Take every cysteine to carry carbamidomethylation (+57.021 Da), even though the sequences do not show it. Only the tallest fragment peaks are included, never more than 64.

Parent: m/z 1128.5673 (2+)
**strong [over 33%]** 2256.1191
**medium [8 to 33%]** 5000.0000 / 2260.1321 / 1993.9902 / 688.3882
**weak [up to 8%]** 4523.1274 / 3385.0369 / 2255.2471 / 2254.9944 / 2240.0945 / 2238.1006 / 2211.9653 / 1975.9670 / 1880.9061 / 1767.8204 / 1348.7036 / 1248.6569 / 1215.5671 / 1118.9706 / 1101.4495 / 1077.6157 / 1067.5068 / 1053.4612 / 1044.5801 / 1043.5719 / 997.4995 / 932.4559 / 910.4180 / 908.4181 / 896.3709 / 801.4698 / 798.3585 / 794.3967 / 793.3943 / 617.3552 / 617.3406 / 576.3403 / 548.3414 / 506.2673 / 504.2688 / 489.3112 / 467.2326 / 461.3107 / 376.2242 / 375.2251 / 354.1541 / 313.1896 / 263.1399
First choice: YVLISGCDTGFGNALAIELDK - 99%
Modified residues: only the fixed ones | Elemental formula: C100H158N24O33S | Calculated mass: 2255.1144 Da | Intensity explained: 73% | Neutral mass: 2255.120 Da
Explained peaks:
b2 263.14
y3 375.23
b3 376.22
a4 461.31
b4 489.31
y4 504.27
a5 548.34
b5 576.34
y5 617.36
y6 688.39
b7 793.39
b7 iso1 794.40
y7 801.47
b8 908.42
y18-NH3^2+ 932.46
y19^2+ 997.50
y10 1043.57
y10 iso1 1044.58
y13 1348.70
y17 1767.82
y18 1880.91
y19-H2O 1975.97
y19 1993.99
parent 2256.12

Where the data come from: The sample under study is from Adineta vaga. Sample conditions: material: whole animal soluble protein extract. Digest: trypsin. Measured on timsTOF Pro.